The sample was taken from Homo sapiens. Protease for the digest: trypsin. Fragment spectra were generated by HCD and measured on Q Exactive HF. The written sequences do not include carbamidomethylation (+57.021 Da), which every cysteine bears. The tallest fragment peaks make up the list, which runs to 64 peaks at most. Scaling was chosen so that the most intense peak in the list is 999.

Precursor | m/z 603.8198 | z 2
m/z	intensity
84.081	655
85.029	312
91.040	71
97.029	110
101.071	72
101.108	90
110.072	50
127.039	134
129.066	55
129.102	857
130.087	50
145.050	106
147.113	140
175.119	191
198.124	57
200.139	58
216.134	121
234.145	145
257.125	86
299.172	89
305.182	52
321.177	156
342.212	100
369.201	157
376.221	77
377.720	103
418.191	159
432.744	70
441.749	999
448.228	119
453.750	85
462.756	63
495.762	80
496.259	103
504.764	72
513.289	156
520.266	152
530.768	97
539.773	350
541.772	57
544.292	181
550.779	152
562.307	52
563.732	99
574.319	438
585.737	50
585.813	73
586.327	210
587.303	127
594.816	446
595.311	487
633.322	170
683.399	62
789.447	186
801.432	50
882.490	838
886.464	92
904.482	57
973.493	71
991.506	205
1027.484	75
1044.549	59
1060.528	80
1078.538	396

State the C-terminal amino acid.
It is lysine (K).

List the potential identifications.
KSSDSKPGVSSK
Reliability: 99%

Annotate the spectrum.
129.102 is y1-H2O+; 84.081 is immonium K-NH3; 595.311 is prec-NH3++; 594.816 is prec-H2O++; 574.319 is y6+; 1078.538 is y11+; 539.773 is y11++; 991.506 is y10+; 789.447 is y8+; 633.322 is b6+; 418.191 is b4+; 321.177 is y3+; 234.145 is y2+; 147.113 is y1+; 216.134 is b2+; 496.259 is y10++; 530.768 is b11++; 886.464 is b9+; 101.108 is a1+; 1060.528 is b11+; 973.493 is b10+; 198.124 is b2-H2O+; 904.482 is y9+; 130.087 is y1-NH3+

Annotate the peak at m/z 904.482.
m/z 904.482: y9+, the last 9 residues (DSKPGVSSK), charge 1+.

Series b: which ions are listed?
b2, b4, b6, b9, b10 and b11.